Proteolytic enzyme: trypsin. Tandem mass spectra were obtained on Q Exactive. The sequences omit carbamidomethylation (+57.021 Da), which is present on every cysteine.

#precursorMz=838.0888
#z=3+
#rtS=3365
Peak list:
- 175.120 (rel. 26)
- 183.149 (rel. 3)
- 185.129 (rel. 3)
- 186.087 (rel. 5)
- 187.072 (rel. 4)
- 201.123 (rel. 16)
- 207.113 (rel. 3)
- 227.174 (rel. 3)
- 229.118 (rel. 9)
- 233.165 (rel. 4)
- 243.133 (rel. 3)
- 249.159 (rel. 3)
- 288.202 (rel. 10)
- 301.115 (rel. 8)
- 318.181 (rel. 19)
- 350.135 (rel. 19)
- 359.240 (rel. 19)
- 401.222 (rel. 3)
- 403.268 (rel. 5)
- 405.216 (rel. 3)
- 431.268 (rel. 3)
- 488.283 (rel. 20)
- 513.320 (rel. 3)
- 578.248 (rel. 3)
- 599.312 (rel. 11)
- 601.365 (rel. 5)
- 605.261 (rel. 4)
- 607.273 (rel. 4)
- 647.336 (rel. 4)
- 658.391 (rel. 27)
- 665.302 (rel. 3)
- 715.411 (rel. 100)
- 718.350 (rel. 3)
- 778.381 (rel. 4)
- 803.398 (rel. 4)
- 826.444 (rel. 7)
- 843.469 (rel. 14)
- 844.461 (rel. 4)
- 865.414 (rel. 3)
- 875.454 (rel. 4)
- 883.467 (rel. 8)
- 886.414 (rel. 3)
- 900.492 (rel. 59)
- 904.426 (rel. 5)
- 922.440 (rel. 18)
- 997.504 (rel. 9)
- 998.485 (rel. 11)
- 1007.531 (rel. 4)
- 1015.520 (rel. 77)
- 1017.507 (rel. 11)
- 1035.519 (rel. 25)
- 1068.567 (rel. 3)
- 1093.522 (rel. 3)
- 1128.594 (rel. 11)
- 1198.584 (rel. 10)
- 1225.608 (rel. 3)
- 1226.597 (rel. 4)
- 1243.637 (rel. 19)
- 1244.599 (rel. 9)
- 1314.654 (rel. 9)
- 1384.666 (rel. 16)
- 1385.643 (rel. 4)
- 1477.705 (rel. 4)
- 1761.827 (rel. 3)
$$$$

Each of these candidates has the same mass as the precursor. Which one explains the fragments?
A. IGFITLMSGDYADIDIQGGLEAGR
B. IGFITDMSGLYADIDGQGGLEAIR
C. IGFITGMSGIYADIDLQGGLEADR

Choose B, IGFITDMSGLYADIDGQGGLEAIR.

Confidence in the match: near certain
Annotated peaks: 175.120 (y(1)), 185.129 (int. AI), 186.087 (int. GQ), 187.072 (int. AD), 201.123 (int. DI-CO), 229.118 (int. DI), 243.133 (int. LE), 288.202 (y(2)), 301.115 (int. DGQ), 318.181 (b(3)), 350.135 (int. YAD), 359.240 (y(3)), 403.268 (a(4)), 405.216 (int. GLYA), 431.268 (b(4)), 488.283 (y(4)), 601.365 (y(5)), 647.336 (b(6)), 658.391 (y(6)), 715.411 (y(7)), 778.381 (b(7)), 826.444 (y(8)-NH3), 843.469 (y(8)), 865.414 (b(8)), 883.467 (y(9)-NH3), 900.492 (y(9)), 904.426 (b(9)-H2O), 922.440 (b(9)), 997.504 (y(10)-H2O), 998.485 (y(10)-NH3), 1007.531 (a(10)), 1015.520 (y(10)), 1017.507 (b(10)-H2O), 1035.519 (b(10)), 1128.594 (y(11)), 1198.584 (b(11)), 1225.608 (y(12)-H2O), 1226.597 (y(12)-NH3), 1243.637 (y(12)), 1314.654 (y(13)), 1384.666 (b(13)), 1477.705 (y(14))